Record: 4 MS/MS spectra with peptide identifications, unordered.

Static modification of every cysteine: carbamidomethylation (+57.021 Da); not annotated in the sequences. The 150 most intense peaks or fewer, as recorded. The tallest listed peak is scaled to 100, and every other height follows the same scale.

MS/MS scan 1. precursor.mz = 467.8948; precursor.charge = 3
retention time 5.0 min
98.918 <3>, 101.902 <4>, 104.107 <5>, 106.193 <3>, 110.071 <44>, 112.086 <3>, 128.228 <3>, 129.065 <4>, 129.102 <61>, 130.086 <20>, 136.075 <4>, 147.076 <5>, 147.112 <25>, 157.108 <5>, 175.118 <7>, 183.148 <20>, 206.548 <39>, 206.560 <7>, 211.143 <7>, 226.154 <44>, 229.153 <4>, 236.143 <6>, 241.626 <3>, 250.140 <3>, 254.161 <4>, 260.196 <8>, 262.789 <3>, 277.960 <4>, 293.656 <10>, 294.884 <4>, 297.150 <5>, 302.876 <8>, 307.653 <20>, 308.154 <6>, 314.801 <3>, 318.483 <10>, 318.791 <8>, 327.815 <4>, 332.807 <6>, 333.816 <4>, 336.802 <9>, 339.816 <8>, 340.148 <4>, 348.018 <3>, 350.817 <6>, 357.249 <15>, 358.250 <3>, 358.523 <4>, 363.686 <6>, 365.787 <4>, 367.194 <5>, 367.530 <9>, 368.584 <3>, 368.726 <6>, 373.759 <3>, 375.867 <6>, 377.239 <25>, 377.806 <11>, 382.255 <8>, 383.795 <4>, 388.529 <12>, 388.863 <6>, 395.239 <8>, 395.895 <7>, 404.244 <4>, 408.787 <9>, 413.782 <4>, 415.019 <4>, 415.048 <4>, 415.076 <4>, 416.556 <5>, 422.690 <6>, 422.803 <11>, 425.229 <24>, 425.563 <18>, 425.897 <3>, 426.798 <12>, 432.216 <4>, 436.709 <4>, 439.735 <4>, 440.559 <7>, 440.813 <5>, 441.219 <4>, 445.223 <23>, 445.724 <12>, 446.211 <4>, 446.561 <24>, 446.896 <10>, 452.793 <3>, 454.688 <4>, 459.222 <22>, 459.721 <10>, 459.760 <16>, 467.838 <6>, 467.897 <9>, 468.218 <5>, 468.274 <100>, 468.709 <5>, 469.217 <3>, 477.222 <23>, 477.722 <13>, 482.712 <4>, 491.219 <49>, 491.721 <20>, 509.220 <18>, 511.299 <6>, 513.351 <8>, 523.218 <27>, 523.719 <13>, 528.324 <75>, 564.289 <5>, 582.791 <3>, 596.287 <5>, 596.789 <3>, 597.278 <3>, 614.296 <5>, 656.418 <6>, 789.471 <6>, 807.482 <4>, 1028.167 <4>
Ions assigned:
147.112,y1
260.196,y2
357.249,y3
157.108,b2^2
250.140,b4^2
614.296,b5
307.653,b5^2
454.688,b7^2
523.218,b8^2
129.102,y1-H2O
130.086,y1-NH3
241.626,b4-NH3^2
596.287,b5-H2O
597.278,b5-NH3
446.561,parent-CH4SO^3
467.897,parent^3
110.071,imm. H
112.086,imm. R-NH3
308.154,b5^2 iso1
358.250,y3 iso1
446.896,parent-CH4SO^3 iso1
523.719,b8^2 iso1
Proposed sequence: RRGEDM(+15.99)M(+15.99)HPLK, 0.99

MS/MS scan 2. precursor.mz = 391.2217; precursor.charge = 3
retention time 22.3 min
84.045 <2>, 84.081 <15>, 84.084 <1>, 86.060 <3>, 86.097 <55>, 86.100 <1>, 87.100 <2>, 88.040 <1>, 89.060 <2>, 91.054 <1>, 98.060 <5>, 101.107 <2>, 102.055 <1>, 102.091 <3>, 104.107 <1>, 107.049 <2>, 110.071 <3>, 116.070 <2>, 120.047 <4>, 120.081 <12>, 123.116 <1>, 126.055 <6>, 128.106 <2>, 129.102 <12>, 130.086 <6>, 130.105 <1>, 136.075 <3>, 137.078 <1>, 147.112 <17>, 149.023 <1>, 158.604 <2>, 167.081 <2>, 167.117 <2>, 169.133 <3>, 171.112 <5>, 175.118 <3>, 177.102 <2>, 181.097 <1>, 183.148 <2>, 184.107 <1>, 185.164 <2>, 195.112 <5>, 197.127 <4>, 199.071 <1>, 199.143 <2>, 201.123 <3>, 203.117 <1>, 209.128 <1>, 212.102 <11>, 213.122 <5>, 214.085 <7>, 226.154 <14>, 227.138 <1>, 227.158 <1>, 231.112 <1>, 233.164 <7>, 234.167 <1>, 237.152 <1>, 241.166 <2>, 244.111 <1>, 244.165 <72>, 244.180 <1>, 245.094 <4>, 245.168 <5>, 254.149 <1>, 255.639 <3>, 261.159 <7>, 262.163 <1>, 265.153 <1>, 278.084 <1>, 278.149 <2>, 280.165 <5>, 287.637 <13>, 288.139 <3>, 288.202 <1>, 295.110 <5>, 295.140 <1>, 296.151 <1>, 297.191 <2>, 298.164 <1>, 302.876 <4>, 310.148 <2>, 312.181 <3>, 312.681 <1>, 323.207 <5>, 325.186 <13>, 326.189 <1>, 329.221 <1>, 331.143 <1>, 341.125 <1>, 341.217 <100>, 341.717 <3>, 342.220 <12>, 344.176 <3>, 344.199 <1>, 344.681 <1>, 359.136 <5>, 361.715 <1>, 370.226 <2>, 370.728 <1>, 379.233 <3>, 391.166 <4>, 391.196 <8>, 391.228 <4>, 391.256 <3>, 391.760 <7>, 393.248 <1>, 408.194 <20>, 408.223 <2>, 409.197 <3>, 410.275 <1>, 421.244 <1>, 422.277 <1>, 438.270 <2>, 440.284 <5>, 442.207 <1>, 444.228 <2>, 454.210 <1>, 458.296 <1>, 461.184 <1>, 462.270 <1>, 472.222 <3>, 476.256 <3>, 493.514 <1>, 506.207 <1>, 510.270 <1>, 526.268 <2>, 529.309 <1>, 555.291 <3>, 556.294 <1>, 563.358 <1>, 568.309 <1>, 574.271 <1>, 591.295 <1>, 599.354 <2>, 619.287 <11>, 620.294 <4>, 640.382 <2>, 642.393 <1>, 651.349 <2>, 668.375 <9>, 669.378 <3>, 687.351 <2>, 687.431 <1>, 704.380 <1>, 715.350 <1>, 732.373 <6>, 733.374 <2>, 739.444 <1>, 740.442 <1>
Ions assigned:
147.112,y1
244.165,y2
341.217,y3
171.112,y3^2
440.284,y4
261.159,b2
408.194,b3
619.287,b5
732.373,b6
129.102,y1-H2O
130.086,y1-NH3
226.154,y2-H2O
227.138,y2-NH3
323.207,y3-H2O
422.277,y4-H2O
555.291,b5-CH4SO
668.375,b6-CH4SO
715.350,b6-NH3
233.164,a2
591.295,a5
704.380,a6
167.117,PP-CO internal
169.133,VP-CO internal
184.107,PN-CO internal
195.112,PP internal
197.127,VP internal
212.102,PN internal
245.094,M(+15.99)P internal
295.110,FM(+15.99) internal
325.186,PNL internal
359.136,M(+15.99)PN internal
472.222,M(+15.99)PNL internal
506.207,FM(+15.99)PN internal
84.081,imm. K-NH3
86.097,imm. L/I
101.107,imm. K
120.081,imm. F
87.100,imm. L/I iso1
130.105,y1-H2O iso1
227.158,y2-H2O iso1
234.167,a2 iso1
245.168,y2 iso1
262.163,b2 iso1
326.189,PNL internal iso1
342.220,y3 iso1
409.197,b3 iso1
556.294,b5-CH4SO iso1
620.294,b5 iso1
669.378,b6-CH4SO iso1
733.374,b6 iso1
Proposed sequence: LFM(+15.99)PNLVPPK, 0.99

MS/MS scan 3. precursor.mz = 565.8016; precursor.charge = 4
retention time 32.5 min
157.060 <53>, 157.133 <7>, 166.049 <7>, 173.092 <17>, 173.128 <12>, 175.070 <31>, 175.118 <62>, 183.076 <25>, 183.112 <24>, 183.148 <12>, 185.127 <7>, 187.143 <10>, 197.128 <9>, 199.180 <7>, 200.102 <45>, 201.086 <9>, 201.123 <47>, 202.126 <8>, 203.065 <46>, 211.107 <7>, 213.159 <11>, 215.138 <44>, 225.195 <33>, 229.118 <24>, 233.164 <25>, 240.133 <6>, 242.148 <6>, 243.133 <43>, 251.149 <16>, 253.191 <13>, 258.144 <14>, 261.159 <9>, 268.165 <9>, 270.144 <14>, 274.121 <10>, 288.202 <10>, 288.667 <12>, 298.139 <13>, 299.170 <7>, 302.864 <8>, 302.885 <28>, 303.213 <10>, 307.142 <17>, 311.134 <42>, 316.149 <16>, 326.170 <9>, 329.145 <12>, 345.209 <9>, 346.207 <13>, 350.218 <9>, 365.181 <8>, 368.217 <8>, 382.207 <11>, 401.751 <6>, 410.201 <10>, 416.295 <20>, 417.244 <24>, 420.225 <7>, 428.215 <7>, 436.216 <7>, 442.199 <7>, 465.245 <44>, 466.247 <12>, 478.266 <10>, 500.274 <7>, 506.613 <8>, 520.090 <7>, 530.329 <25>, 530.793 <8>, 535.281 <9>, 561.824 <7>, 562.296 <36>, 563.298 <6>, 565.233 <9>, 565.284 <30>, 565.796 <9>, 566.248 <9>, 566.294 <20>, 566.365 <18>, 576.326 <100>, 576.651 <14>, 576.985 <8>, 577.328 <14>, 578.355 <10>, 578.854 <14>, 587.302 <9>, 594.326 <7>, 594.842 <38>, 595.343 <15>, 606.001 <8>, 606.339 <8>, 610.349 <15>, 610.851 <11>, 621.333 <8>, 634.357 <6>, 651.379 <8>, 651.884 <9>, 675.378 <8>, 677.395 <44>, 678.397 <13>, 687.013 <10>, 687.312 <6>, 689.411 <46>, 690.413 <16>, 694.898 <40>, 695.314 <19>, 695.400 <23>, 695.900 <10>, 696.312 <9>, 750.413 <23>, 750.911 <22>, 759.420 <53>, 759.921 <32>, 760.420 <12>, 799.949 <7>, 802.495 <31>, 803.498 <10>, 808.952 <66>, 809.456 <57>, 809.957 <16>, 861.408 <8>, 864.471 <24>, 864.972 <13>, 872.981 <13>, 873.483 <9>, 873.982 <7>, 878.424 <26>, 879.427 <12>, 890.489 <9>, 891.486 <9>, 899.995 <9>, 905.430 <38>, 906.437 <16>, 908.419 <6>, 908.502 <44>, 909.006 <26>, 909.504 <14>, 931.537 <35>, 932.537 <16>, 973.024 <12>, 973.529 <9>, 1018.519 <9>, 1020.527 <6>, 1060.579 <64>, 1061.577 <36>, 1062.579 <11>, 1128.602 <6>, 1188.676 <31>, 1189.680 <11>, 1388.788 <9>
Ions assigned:
175.118,y1
303.213,y2
416.295,y3
576.326,y4
288.667,y4^2
689.411,y5
345.209,y5^2
802.495,y6
401.751,y6^2
931.537,y7
1060.579,y8
530.793,y8^2
1188.676,y9
594.842,y9^2
651.379,y10^2
1388.788,y11
694.898,y11^2
759.420,y12^2
506.613,y12^3
808.952,y13^2
872.981,y14^2
908.502,y15^2
606.001,y15^3
973.024,y16^2
203.065,b2
316.149,b3
750.413,y12-H2O^2
799.949,y13-H2O^2
864.471,y14-NH3^2
899.995,y15-NH3^2
298.139,b3-H2O
175.070,a2
565.796,parent^4
173.092,EA-CO internal
173.128,SL-CO internal
183.076,EA-H2O internal
183.112,SL-H2O internal
200.102,AQ internal
201.086,EA internal
201.123,SL internal
215.138,LE-CO internal
229.118,DL internal
240.133,KE-H2O internal
243.133,LE internal
258.144,KE internal
274.121,LC internal
299.170,AQV internal
311.134,EAQ-H2O internal
329.145,EAQ internal
428.215,EAQV internal
202.126,SL internal iso1
577.328,y4 iso1
595.343,y9^2 iso1
606.339,y15^3 iso1
651.884,y10^2 iso1
690.413,y5 iso1
695.400,y11^2 iso1
695.900,y11^2 iso2
750.911,y12-H2O^2 iso1
759.921,y12^2 iso1
760.420,y12^2 iso2
803.498,y6 iso1
809.456,y13^2 iso1
809.957,y13^2 iso2
864.972,y14-NH3^2 iso1
873.483,y14^2 iso1
873.982,y14^2 iso2
909.006,y15^2 iso1
909.504,y15^2 iso2
932.537,y7 iso1
973.529,y16^2 iso1
1061.577,y8 iso1
1062.579,y8 iso2
1189.680,y9 iso1
Proposed sequence: SDLEAQVESLKEELLCLKR, 0.99

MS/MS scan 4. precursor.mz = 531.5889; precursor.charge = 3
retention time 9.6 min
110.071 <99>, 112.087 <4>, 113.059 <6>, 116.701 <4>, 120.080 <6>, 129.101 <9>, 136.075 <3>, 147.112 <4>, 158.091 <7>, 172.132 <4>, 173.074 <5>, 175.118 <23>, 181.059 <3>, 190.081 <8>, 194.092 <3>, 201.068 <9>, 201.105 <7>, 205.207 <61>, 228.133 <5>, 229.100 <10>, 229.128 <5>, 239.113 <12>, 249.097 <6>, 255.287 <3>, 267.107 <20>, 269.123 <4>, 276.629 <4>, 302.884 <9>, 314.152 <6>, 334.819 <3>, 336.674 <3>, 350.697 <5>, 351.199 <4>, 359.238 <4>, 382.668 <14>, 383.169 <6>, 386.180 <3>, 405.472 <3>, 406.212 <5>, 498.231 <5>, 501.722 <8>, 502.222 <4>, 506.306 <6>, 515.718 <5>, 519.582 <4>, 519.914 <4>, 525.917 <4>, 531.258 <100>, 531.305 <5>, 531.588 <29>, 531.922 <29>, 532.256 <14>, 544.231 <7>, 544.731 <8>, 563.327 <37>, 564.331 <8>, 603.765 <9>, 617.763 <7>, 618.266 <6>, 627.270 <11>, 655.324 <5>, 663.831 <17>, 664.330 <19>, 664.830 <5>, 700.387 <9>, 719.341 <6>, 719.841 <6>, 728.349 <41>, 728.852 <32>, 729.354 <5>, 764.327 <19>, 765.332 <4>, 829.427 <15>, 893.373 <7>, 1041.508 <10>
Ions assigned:
175.118,y1
359.238,y3
506.306,y4
563.327,y5
700.387,y6
350.697,y6^2
829.427,y7
1041.508,y9
663.831,y11^2
728.349,y12^2
267.107,b2
276.629,b4^2
764.327,b6
382.668,b6^2
893.373,b7
515.718,b8^2
544.231,b9^2
617.763,b10^2
158.091,y1-NH3
229.128,y2-NH3
406.212,y7-H2O^2
719.341,y12-H2O^2
249.097,b2-H2O
239.113,a2
525.917,parent-NH3^3
531.588,parent^3
498.231,ERPD internal
110.071,imm. H
112.087,imm. R-NH3
120.080,imm. F
351.199,y6^2 iso1
383.169,b6^2 iso1
531.922,parent^3 iso1
532.256,parent^3 iso2
544.731,b9^2 iso1
564.331,y5 iso1
618.266,b10^2 iso1
664.330,y11^2 iso1
664.830,y11^2 iso2
719.841,y12-H2O^2 iso1
728.852,y12^2 iso1
729.354,y12^2 iso2
765.332,b6 iso1
Proposed sequence: HEERPDEHGFIAR, 0.99

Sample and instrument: The sample was prepared from Mus musculus. Heart lysates in RIPA buffer immunoprecipitated with anti-DBT, anti-MCCA or IgG on protein G beads; tryptic peptides analysed label-free by nanoLC C18 on Q Exactive HF, positive ESI, data-dependent acquisition. Enzymatic digestion was performed using trypsin. Fragmentation was done with HCD.